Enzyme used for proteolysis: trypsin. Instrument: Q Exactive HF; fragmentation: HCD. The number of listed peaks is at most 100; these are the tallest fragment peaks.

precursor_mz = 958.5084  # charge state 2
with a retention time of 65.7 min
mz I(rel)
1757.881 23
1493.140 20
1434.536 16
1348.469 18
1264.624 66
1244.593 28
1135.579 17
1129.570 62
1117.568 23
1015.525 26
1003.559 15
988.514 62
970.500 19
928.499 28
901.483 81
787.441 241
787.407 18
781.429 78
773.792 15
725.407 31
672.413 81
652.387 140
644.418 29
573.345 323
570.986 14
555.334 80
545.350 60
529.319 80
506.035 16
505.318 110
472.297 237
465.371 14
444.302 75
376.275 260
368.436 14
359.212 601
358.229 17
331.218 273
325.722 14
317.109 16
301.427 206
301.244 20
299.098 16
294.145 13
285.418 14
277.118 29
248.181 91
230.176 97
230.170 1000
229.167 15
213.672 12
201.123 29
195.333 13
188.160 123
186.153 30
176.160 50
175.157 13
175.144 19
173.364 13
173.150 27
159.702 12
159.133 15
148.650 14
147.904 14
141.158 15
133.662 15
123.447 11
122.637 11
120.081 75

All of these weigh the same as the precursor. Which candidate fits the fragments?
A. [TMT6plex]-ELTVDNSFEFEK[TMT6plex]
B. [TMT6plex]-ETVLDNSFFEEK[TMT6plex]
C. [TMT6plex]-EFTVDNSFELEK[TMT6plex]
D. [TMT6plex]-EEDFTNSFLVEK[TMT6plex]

[TMT6plex]-ELTVDNSFEFEK[TMT6plex], option A.

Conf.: 99%
What each peak is: imm F at 120.08, internal-TV at 201.12, whole tag at 230.17, internal-FE at 277.12, internal-DNS-H2O at 299.10, internal-DNS at 317.11, a1 at 331.22, b1 at 359.21, y1 at 376.28, a2 at 444.30, b2 at 472.30, y2 at 505.32, a3 at 545.35, b3-H2O at 555.33, b3 at 573.35, a4 at 644.42, y3 at 652.39, b4 at 672.41, y4 at 781.43, b5 at 787.44, b6 at 901.48, y5 at 928.50, b7-H2O at 970.50, b7 at 988.51, y6 at 1015.53, b8-H2O at 1117.57, y7 at 1129.57, b8 at 1135.58, y8 at 1244.59, b9 at 1264.62